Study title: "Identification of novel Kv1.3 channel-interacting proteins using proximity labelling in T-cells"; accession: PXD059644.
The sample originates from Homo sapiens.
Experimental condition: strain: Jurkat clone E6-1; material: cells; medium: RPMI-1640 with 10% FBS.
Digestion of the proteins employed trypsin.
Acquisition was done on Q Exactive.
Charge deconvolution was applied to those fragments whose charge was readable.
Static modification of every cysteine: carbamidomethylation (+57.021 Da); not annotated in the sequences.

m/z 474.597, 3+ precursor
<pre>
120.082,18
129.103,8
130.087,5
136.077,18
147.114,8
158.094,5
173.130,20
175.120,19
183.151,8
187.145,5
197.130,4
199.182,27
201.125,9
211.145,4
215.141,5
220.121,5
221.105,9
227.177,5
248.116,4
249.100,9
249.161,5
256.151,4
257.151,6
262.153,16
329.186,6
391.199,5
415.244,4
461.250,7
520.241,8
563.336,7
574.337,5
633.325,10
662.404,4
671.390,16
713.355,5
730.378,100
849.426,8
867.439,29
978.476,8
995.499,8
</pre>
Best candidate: LLTVQHPLEESR (0.99)
Molecular formula: C62H104N18O20
Share of listed intensity explained: 69%
Bonds covered: 9 of 11
Measured neutral mass: 1420.769 Da
Matched peaks: 158.094 (y1-NH3+) | 173.130 (int. TV-CO) | 175.120 (y1+) | 183.151 (int. PL-CO) | 187.145 (int. LT-CO) | 197.130 (int. LT-H2O) | 199.182 (a2+) | 201.125 (int. TV) | 211.145 (int. PL) | 215.141 (int. LT) | 227.177 (b2+) | 262.153 (y2+) | 329.186 (int. TVQ) | 391.199 (y3+) | 520.241 (y4+) | 633.325 (y5+) | 713.355 (y6-NH3+) | 730.378 (y6+) | 849.426 (y7-H2O+) | 867.439 (y7+) | 978.476 (y8-NH3+) | 995.499 (y8+)